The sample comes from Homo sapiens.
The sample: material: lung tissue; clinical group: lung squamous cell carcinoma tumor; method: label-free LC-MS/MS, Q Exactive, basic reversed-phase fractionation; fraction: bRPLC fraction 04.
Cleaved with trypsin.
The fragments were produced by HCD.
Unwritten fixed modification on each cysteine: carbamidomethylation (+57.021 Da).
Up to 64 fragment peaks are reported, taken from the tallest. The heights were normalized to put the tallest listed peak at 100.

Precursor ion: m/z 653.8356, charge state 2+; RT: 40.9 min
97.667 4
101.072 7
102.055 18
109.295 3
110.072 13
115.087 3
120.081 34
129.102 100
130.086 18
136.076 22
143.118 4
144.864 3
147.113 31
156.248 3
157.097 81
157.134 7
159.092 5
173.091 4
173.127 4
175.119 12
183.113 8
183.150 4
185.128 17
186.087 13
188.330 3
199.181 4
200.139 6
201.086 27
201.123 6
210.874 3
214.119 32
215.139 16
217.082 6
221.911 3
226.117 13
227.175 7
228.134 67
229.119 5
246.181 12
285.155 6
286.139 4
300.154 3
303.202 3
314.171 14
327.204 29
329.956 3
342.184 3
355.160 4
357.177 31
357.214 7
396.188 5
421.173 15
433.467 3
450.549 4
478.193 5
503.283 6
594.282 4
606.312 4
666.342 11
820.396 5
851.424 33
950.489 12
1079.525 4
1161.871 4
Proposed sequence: [+43.0058]-LAEVGQYEQVK (very strong, 99%)
Modifications: carbamylation on the N-terminus
Cleavages seen: 8 of 10
Species: Homo sapiens
Neutral mass: 1305.657 Da
Ion assignments:
y1: 147.11
y2: 246.18
y4: 503.28
y5: 666.34
y7: 851.42
y8: 950.49
b1: 157.10
b2: 228.13
b3: 357.18
y1-NH3: 130.09
y3-NH3: 357.21
a1: 129.10
a2: 200.14
int. AE-CO: 173.09
int. GQ: 186.09
int. AE: 201.09
int. EV-CO: 201.12
int. EV: 229.12
int. VGQ: 285.16
int. EVG: 286.14
int. AEV: 300.15
int. QYE: 421.17
int. GQYE: 478.19
immonium Q: 101.07
immonium E: 102.06
immonium Y: 136.08